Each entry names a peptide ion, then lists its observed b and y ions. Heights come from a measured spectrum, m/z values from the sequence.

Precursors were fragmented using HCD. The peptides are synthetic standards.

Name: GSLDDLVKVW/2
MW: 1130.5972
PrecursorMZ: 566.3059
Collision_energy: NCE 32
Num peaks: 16
145.0608 18 b2
205.0972 69 y1
258.1448 5 b3
304.1656 41 y2
373.1718 12 b4
432.2605 100 y3
488.1987 11 b5
531.3289 44 y4
601.2828 14 b6
644.4130 15 y5
700.3512 17 b7
759.4399 27 y6
828.4462 4 b8
874.4669 61 y7
927.5146 39 b9
987.5510 5 y8

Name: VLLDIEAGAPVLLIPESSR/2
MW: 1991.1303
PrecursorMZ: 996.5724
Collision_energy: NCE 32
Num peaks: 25
175.1190 4 y1
213.1598 31 b2
262.1510 2 y2
326.2438 5 b3
349.1830 10 y3
441.2708 33 b4
478.2256 1 y4
554.3548 5 b5
575.2784 100 y5
655.3774 5 y13^2+
683.3974 4 b6
688.3624 21 y6
754.4345 3 b7
801.4465 10 y7
811.4560 3 b8
882.4931 6 b9
914.5306 9 y8
1013.5990 2 y9
1110.6517 96 y10
1181.6888 13 y11
1238.7103 40 y12
1309.7474 27 y13
1438.7900 26 y14
1551.8740 4 y15
1666.9010 4 y16

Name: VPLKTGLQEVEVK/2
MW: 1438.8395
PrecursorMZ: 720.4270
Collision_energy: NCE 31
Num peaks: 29
147.1128 23 y1
197.1284 27 b2
246.1812 29 y2
310.2125 12 b3
375.2238 10 y3
438.3075 14 b4
474.2922 11 y4
483.7846 6 b9^2+
533.3188 5 b10^2+
539.3552 8 b5
565.8244 28 y10^2+
596.3766 2 b6
597.8401 11 b11^2+
603.3348 5 y5
622.3665 9 y11^2+
670.8928 100 y12^2+
709.4607 3 b7
731.3934 6 y6
837.5193 3 b8
844.4775 5 y7
901.4989 21 y8
966.5618 9 b9
1002.5466 55 y9
1065.6302 7 b10
1130.6416 21 y10
1194.6729 17 b11
1243.7256 19 y11
1293.7413 5 b12
1340.7784 3 y12

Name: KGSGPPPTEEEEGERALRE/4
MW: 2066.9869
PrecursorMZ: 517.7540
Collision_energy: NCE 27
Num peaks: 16
148.0604 15 y1
262.6450 15 b6^2+
330.1772 60 b4
361.6952 5 b8^2+
415.7276 15 y7^2+
427.2299 100 b5
480.2489 20 y8^2+
524.2827 15 b6
544.7702 20 y9^2+
547.9286 10 y14^3+
609.2914 45 y10^2+
673.8127 55 y11^2+
722.3832 5 b8
724.3366 60 y12^2+
772.8630 80 y13^2+
821.3893 10 y14^2+